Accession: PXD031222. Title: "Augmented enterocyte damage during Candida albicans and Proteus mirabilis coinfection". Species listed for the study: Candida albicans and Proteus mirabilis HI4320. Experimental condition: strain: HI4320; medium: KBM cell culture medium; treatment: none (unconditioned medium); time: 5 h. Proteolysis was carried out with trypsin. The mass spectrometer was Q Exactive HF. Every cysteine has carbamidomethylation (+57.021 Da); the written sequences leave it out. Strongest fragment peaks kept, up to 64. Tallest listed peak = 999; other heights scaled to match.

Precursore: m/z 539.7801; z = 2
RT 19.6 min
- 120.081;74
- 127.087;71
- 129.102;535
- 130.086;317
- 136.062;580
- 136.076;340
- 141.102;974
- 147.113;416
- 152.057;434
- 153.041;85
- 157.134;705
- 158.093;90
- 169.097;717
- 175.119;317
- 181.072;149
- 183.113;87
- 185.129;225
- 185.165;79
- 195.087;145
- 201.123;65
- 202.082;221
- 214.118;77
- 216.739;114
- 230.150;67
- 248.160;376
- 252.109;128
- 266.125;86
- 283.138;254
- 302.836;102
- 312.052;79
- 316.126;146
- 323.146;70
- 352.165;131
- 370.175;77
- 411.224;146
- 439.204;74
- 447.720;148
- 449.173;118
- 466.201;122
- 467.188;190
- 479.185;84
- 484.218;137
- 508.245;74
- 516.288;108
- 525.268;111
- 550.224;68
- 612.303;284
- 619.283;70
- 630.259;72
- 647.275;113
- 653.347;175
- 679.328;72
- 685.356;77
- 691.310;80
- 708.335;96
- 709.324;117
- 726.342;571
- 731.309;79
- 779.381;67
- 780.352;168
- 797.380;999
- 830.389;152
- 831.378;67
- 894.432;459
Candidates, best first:
1) IAPANSNYTK - confident
Formula: C47H75N13O16
Intensity explained: 65%
Organism: Proteus mirabilis
Precursor neutral mass: 1077.546 Da
Peak identities:
ion	m/z
y1-18	129.102
y1-17	130.086
immonium Y	136.076
internal AP-28	141.102
y1	147.113
a2	157.134
internal AP	169.097
b2	185.129
internal NS	202.082
y2-18	230.150
y2	248.160
internal PAN	283.138
internal NSN	316.126
internal PANS	370.175
y3	411.224
y8-17^2+	439.204
y8^2+	447.720
internal PANSN	484.218
y4-17	508.245
y4	525.268
y5	612.303
internal PANSNY	647.275
y6-18	708.335
y6	726.342
y7-17	780.352
y7	797.380
y8	894.432